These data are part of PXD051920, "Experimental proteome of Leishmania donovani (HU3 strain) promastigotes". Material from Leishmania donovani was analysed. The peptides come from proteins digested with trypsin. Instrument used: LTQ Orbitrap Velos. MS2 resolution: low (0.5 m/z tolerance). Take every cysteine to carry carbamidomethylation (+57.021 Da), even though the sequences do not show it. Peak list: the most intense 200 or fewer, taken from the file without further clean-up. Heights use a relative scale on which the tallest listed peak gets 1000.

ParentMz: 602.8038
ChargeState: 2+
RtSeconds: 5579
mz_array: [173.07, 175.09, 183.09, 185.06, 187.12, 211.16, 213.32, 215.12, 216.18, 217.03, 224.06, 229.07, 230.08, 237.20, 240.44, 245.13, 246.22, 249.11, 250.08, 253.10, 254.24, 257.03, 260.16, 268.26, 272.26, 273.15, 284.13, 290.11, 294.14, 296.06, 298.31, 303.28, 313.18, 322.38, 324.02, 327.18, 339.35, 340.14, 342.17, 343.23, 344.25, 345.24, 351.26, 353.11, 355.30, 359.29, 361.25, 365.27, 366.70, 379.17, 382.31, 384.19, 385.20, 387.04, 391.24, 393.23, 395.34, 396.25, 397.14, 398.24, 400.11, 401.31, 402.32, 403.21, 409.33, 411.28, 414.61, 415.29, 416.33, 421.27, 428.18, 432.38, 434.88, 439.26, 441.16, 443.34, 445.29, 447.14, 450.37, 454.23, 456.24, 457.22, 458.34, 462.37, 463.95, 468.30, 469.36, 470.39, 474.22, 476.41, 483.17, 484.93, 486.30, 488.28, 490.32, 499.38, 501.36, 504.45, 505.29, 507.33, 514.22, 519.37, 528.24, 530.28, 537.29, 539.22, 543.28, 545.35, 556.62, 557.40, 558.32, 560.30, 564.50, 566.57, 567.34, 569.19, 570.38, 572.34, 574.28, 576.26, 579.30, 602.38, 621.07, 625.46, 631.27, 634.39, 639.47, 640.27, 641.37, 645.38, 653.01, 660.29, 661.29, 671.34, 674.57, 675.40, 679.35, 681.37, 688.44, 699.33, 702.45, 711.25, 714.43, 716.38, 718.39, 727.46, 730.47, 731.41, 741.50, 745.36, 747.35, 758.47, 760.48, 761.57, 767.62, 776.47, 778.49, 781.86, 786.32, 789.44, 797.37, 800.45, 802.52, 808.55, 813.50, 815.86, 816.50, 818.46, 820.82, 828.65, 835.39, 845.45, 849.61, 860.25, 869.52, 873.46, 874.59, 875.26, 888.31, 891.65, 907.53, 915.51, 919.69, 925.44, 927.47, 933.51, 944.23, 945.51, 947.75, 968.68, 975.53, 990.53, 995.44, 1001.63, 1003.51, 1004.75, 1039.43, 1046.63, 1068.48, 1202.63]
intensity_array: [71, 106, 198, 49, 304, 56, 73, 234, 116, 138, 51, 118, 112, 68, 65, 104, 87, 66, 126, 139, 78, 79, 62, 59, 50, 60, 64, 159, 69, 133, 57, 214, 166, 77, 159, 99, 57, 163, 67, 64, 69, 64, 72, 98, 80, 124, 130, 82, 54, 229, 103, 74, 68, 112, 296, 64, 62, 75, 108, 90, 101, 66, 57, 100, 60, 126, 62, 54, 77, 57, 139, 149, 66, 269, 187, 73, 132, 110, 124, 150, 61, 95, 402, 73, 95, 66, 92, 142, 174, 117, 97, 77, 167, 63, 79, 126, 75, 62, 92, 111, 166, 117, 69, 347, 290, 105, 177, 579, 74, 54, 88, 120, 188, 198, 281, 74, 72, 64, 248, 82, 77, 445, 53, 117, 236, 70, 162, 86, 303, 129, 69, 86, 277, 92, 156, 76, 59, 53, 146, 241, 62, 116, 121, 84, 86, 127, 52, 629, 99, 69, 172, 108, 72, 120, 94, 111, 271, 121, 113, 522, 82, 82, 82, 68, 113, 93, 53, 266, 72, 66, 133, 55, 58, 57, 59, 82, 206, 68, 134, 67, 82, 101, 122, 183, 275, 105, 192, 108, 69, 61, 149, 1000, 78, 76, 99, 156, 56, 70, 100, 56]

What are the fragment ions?
175.09 -> y1, 361.25 -> y3, 458.34 -> y4, 545.35 -> y5, 731.41 -> y6, 818.46 -> y7, 933.51 -> y8, 990.53 -> y9, 215.12 -> b2, 272.26 -> b3, 474.22 -> b5, 660.29 -> b6, 747.35 -> b7, 344.25 -> y3-NH3, 714.43 -> y6-NH3, 800.45 -> y7-H2O, 915.51 -> y8-H2O, 456.24 -> b5-H2O, 187.12 -> a2

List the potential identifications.
TIGDSWSPSVR (prob. 99%)

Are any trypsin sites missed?
It has none.

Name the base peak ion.
The peak at m/z 990.53 comes from y9, that is, the last 9 residues (GDSWSPSVR), charge 1+.